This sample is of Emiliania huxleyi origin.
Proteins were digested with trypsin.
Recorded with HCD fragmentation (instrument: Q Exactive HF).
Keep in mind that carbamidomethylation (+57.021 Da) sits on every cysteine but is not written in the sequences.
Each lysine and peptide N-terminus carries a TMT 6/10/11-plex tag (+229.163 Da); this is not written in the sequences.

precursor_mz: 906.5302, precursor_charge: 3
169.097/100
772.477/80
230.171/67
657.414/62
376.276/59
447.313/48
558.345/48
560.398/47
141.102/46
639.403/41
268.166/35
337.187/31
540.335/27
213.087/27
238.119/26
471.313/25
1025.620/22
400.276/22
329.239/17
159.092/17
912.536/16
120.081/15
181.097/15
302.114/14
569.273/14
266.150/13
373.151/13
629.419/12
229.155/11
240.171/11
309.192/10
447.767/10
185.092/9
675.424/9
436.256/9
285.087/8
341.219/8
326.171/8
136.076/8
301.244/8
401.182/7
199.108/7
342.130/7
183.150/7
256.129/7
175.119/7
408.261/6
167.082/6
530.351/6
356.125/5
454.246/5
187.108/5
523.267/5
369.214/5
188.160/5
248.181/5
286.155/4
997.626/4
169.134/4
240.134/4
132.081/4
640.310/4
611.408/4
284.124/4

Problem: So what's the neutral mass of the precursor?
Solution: Subtract 1.00728 from the m/z and multiply the result by 3: 2716.569 Da.

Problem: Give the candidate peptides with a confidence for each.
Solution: VAASVPTGLPAPAVWDAIPDIAK
Probability: 99%

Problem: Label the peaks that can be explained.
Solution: y_1 at 376.276, y_2 at 447.313, y_3 at 560.398, y_4 at 675.424, y_5 at 772.477, b_1 at 329.239, b_2 at 400.276, b_3 at 471.313, b_4 at 558.345, b_5 at 657.414, b_8 at 912.536, b_9 at 1025.620, b_4-H2O at 540.335, b_5-H2O at 639.403, a_1 at 301.244, a_4 at 530.351, a_5 at 629.419, a_9 at 997.626, int. PA-CO at 141.102, int. PA at 169.097, int. PT-H2O at 181.097, int. PD-CO at 185.092, int. SV at 187.108, int. PT at 199.108, int. PD at 213.087, int. PTG-H2O at 238.119, int. APA at 240.134, int. PTG at 256.129, int. PAP at 266.150, int. GLP at 268.166, int. VW at 286.155, int. WD at 302.114, int. IPD at 326.171, int. PAPA at 337.187, int. PTGL at 369.214, int. WDA at 373.151, int. VWD at 401.182, int. PAPAV at 436.256, int. PAVW at 454.246, int. PAVWD at 569.273, int. PAVWDA at 640.310, immonium W at 159.092, tag ion at 230.171

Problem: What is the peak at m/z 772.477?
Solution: At m/z 772.477: y_5, corresponding to the last 5 residues (PDIAK), charge 1+.

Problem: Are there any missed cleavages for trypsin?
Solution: No missed cleavages.

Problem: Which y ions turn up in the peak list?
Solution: y1, y2, y3, y4 and y5.

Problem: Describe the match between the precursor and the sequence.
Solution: Since the calculated m/z is 906.5263, the error works out to +4.4 ppm.